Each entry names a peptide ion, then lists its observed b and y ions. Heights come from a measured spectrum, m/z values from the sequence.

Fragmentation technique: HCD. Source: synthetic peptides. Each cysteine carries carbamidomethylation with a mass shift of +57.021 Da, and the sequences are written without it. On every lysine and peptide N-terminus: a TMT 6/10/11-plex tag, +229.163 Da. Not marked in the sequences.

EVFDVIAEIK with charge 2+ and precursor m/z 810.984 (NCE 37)
359.213 40 = b1, 376.276 36 = y1, 458.281 27 = b2, 489.360 30 = y2, 605.350 18 = b3, 618.402 18 = y3
689.440 41 = y4, 720.377 100 = b4, 819.445 56 = b5, 901.592 32 = y6, 932.529 39 = b6, 1003.566 25 = b7
1016.619 16 = y7, 1132.609 36 = b8, 1163.687 31 = y8, 1245.693 19 = b9, 1262.756 19 = y9

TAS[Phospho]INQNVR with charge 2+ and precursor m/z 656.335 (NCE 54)
175.119 100 = y1, 274.187 20 = y2, 331.218 62 = b1, 372.212 2 = y6 2+, 388.230 9 = y3, 402.255 49 = b2
516.289 6 = y4, 630.332 5 = y5, 743.416 3 = y6

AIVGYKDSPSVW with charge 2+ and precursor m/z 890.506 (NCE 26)
205.097 1 = y1, 301.207 7 = b1, 414.291 12 = b2, 488.250 5 = y4, 513.360 11 = b3, 545.855 3 = b6 2+
570.381 3 = b4, 575.282 4 = y5, 603.368 65 = b7 2+, 646.884 20 = b8 2+, 695.411 2 = b9 2+, 733.445 2 = b5
738.927 20 = b10 2+, 788.461 100 = b11 2+, 1047.567 2 = y7, 1205.729 3 = b7, 1210.631 1 = y8, 1267.652 5 = y9
1292.761 2 = b8, 1366.720 4 = y10

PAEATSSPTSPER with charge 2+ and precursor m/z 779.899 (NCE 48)
175.119 100 = y1, 398.260 27 = b2, 401.214 24 = y3, 488.246 11 = y4, 527.303 56 = b3, 598.340 34 = b4
686.347 16 = y6, 699.387 24 = b5, 786.419 15 = b6, 873.452 13 = b7, 1032.496 13 = y10

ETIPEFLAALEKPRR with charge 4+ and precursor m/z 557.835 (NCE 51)
175.119 40 = y1, 331.220 15 = y2, 359.213 52 = b1, 393.269 5 = y4 2+, 428.273 5 = y3, 457.790 1 = y5 2+
460.260 100 = b2, 514.332 1 = y6 2+, 549.851 3 = y7 2+, 573.345 62 = b3, 585.369 8 = y8 2+, 641.911 2 = y9 2+
670.397 3 = b4, 715.446 2 = y10 2+, 799.440 18 = b5, 946.508 2 = b6

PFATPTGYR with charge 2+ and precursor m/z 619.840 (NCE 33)
175.119 72 = y1, 338.182 4 = y2, 395.204 8 = y3, 474.291 29 = b2, 545.328 51 = b3, 593.304 38 = y5
646.376 100 = b4, 694.352 24 = y6, 765.389 28 = y7, 844.477 20 = b6, 901.498 34 = b7, 912.457 21 = y8
1064.561 30 = b8

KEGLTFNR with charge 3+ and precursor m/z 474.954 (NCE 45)
175.119 100 = y1, 289.162 9 = y2, 294.218 7 = b1 2+, 358.739 19 = b2 2+, 387.250 55 = b3 2+, 436.230 10 = y3
443.792 32 = b4 2+, 494.316 17 = b5 2+, 537.278 13 = y4, 567.850 2 = b6 2+, 587.428 2 = b1, 650.362 4 = y5
707.383 26 = y6, 773.492 3 = b3, 836.426 14 = y7, 886.576 3 = b4

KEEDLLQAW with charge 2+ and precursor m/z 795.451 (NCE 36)
205.097 10 = y1, 276.134 4 = y2, 480.774 100 = b4 2+, 537.316 46 = b5 2+, 587.428 3 = b1, 593.858 43 = b6 2+
657.887 56 = b7 2+, 693.406 9 = b8 2+, 716.471 2 = b2, 845.513 2 = b3, 960.540 30 = b4, 1073.624 17 = b5
1186.708 16 = b6, 1314.767 5 = b7

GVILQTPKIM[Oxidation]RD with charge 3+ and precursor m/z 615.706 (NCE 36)
287.192 19 = b1, 290.146 12 = y2, 386.260 50 = b2, 499.344 100 = b3, 502.792 15 = y6 2+, 553.315 4 = y7 2+
612.428 85 = b4, 617.345 4 = y8 2+, 648.426 38 = b8 2+, 673.887 4 = y9 2+, 704.968 15 = b9 2+, 730.429 4 = y10 2+
740.487 35 = b5, 778.486 4 = b10 2+, 841.534 19 = b6, 1004.576 4 = y6